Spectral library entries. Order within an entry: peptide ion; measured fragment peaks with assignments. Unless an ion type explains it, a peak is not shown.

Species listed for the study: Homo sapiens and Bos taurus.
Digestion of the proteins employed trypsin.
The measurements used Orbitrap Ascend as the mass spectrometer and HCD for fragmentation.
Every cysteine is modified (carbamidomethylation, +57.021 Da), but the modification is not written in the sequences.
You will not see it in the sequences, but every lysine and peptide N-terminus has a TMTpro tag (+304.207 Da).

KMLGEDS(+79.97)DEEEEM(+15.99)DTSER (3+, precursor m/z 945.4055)
175.118 210 y1
305.212 88 intact tag
369.258 64 b1^2+
391.191 46 y3
434.778 65 b2^2+
491.319 115 b3^2+
492.237 270 y4
584.353 61 b5^2+
641.865 153 b6^2+
676.374 90 b7-98^2+
733.889 104 b8-98^2+
782.874 47 b8^2+
819.342 45 y7-64
912.746 999 p-98^3+
924.072 413 p-64^3+
927.453 41 b11-98^2+
939.401 145 p-18^3+
991.974 39 b12-98^2+
1012.381 47 y8
1206.458 94 y10-64
1270.469 63 y10
1281.556 44 b17-98^2+
1282.056 99 b17-98^2+ isotope
1321.501 50 y11-64
1385.492 39 y11
1454.519 55 y12-98
Probability: 99%

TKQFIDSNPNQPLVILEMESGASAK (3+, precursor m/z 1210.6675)
451.316 725 y1
609.384 622 y3
671.400 270 b6^2+
680.420 224 y4
737.444 413 y5
771.939 522 b8^2+
824.475 599 y6
941.514 999 b11^2+
953.519 407 y7
1046.579 343 b13^2+
1084.553 459 y8
1096.117 489 b14^2+
1213.590 432 y9
1439.776 468 y11
Probability: 99%

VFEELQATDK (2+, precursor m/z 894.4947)
305.212 647 intact tag
376.283 222 a1
404.278 840 b1
451.316 919 y1
667.381 408 y3
680.394 253 b3
738.435 308 y4
809.424 319 b4
848.485 215 y5-18
866.495 347 y5
885.485 999 p-18^2+
885.972 612 p-17^2+
922.506 377 b5
1050.564 397 b6
1337.668 376 b9
1384.732 451 y9
Probability: 99%

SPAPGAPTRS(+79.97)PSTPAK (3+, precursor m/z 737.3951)
305.212 104 intact tag
364.248 61 a1
392.243 317 b1
451.316 126 y1
532.337 32 a3
560.332 148 b3
570.324 66 b9^2+
604.834 393 b10-98^2+
619.405 288 y3
653.821 78 b10^2+
704.734 999 p-98^3+
720.454 63 y4
731.390 174 p-18^3+
776.937 58 y13-98^2+
785.442 108 b6
787.380 32 b13-18^2+
825.925 36 y13^2+
860.980 96 y15-98^2+
904.536 283 y6
909.968 74 y15^2+
1208.663 39 b10-98
Probability: 99%